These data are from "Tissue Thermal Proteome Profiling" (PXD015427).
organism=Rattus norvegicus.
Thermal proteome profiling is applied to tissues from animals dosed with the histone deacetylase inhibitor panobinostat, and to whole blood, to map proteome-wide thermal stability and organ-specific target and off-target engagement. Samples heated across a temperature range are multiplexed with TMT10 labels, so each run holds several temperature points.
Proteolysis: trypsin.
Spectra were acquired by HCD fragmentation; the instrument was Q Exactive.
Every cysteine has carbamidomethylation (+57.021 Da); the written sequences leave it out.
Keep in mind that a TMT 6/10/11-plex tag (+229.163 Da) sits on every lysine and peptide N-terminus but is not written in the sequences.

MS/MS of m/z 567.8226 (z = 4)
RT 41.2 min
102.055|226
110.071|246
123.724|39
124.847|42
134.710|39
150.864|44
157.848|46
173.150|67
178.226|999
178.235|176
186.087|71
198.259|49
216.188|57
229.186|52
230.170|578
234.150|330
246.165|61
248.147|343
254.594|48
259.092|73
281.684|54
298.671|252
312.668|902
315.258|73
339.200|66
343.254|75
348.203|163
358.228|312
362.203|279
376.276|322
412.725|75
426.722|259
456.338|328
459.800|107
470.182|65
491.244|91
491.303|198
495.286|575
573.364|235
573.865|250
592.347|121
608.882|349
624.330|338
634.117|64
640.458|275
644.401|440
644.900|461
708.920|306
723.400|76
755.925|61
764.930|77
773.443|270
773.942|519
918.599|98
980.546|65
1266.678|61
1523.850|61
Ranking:
* QHEVEEAANILTATRK, 99%
Mods: only the fixed ones
Calculated mass: 2267.2639 Da
Error: -1.2 ppm
Intensity explained: 61%
Bond coverage: 10 of 15
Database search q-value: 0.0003
Taxon: Rattus norvegicus
Precursor neutral mass: 2267.261 Da
Explained peaks: 102.055 is imm E, 110.071 is imm H, 186.087 is internal AN, 230.170 is intact tag, 248.147 is b2++, 259.092 is internal EE, 312.668 is b3++, 358.228 is b1, 362.203 is b4++, 376.276 is y1, 426.722 is b5++, 459.800 is y6++, 491.244 is b6++, 495.286 is b2, 573.364 is y8++, 573.865 is y8++ M+1, 608.882 is y9++, 624.330 is b3, 644.401 is y10++, 644.900 is y10++ M+1, 708.920 is y11++, 723.400 is b4, 764.930 is y12-NH3++, 773.443 is y12++, 918.599 is y6